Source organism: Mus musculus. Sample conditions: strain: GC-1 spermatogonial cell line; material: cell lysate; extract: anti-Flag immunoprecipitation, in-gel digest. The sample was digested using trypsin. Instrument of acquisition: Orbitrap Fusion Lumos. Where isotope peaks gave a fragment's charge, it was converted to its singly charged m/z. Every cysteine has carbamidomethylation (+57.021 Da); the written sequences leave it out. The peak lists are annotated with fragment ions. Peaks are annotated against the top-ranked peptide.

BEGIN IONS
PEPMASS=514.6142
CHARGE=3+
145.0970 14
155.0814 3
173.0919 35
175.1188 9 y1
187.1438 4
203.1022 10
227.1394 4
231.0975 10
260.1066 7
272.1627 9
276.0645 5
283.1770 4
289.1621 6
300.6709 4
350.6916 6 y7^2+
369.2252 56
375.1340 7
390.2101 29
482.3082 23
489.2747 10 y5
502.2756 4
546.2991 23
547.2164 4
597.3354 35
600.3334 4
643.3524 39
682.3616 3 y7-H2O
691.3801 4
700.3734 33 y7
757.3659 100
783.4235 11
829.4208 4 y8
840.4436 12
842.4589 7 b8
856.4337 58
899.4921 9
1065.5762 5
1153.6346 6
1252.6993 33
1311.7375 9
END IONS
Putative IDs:
#1 VAKVDVTEQT[Dehydrated]GLSGR (35%)
Measured neutral mass: 1540.821 Da